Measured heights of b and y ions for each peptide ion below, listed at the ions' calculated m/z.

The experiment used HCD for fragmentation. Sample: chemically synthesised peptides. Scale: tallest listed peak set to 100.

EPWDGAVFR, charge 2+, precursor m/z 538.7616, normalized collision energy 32
175.1190, 19 "y1"
227.1026, 2 "b2"
322.1874, 29 "y2"
421.2558, 29 "y3"
425.7140, 2 "y7^2+"
474.2403, 15 "y8^2+"
492.2929, 19 "y4"
549.3143, 100 "y5"
664.3413, 94 "y6"
850.4206, 52 "y7"

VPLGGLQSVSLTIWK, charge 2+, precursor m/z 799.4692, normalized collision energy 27
147.1128, 7 "y1"
197.1284, 18 "b2"
310.2125, 7 "b3"
333.1921, 29 "y2"
367.2340, 6 "b4"
424.2554, 2 "b5"
446.2762, 6 "y3"
537.3395, 7 "b6"
547.3239, 8 "y4"
660.4079, 2 "y5"
665.3981, 6 "b7"
701.4086, 4 "y13^2+"
747.4399, 11 "y6"
749.9351, 100 "y14^2+"
752.4301, 5 "b8"
846.5084, 5 "y7"
851.4985, 5 "b9"
933.5404, 14 "y8"
938.5306, 3 "b10"
1051.6146, 3 "b11"
1061.5990, 17 "y9"
1152.6624, 4 "b12"
1174.6830, 5 "y10"
1231.7045, 8 "y11"
1265.7463, 4 "b13"
1288.7260, 30 "y12"
1401.8101, 14 "y13"
1498.8628, 2 "y14"

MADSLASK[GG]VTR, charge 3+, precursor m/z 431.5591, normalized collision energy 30
175.1190, 24 "y1"
203.0849, 16 "b2"
276.1666, 39 "y2"
309.1901, 6 "y4^2+"
318.1118, 9 "b3"
352.7061, 16 "y5^2+"
375.2350, 65 "y3"
388.2247, 9 "y6^2+"
405.1439, 9 "b4"
444.7667, 8 "y7^2+"
488.2827, 7 "y8^2+"
518.2279, 4 "b5"
545.7962, 6 "y9^2+"
581.3148, 3 "y10^2+"
617.3729, 27 "y4"
704.4050, 85 "y5"
775.4421, 100 "y6"
888.5261, 13 "y7"
975.5582, 7 "y8"

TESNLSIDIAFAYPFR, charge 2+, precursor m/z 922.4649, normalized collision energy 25
175.1190, 5 "y1"
231.0975, 18 "b2"
318.1296, 6 "b3"
419.2401, 56 "y3"
432.1725, 13 "b4"
545.2566, 29 "b5"
582.3035, 33 "y4"
632.2886, 7 "b6"
653.3406, 26 "y5"
706.8823, 4 "y12^2+"
745.3727, 6 "b7"
763.9037, 2 "y13^2+"
800.4090, 32 "y6"
807.4197, 3 "y14^2+"
860.3996, 5 "b8"
871.4461, 54 "y7"
973.4836, 4 "b9"
984.5302, 25 "y8"
1044.5208, 2 "b10"
1099.5571, 100 "y9"
1212.6411, 44 "y10"
1262.6263, 4 "b12"
1299.6732, 78 "y11"
1412.7573, 14 "y12"
1425.6897, 2 "b13"
1526.8002, 4 "y13"
1613.8323, 10 "y14"